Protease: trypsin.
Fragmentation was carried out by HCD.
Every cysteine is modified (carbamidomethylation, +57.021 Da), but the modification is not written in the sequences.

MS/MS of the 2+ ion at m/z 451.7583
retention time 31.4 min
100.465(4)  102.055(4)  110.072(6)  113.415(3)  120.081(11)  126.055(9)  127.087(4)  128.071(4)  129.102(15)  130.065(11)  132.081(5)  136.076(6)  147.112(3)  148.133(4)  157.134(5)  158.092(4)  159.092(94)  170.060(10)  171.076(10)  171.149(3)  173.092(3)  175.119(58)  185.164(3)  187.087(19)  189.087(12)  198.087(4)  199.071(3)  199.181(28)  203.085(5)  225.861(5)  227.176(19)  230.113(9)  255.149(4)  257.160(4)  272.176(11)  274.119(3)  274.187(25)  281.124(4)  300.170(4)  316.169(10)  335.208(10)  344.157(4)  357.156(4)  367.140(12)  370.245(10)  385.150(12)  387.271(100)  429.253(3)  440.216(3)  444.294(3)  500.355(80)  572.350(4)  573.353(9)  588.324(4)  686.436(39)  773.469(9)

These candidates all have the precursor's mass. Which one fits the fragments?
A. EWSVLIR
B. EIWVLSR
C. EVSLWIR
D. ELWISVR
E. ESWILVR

E (ESWILVR). How many b and y ions does each candidate match? 3 for A, 2 for B, 2 for C, 3 for D and 6 for E.

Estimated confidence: 99%
Annotated peaks: 102.055 [a1+]; 158.092 [y1-NH3+]; 159.092 [imm. W]; 175.119 [y1+]; 189.087 [a2+]; 199.071 [b2-H2O+]; 199.181 [internal IL-CO]; 227.176 [internal IL]; 257.160 [y2-NH3+]; 272.176 [internal WI-CO]; 274.119 [internal SW]; 274.187 [y2+]; 300.170 [internal WI]; 335.208 [y5-NH3++]; 370.245 [y3-NH3+]; 385.150 [b3-H2O+]; 387.271 [y3+]; 500.355 [y4+]; 686.436 [y5+]; 773.469 [y6+]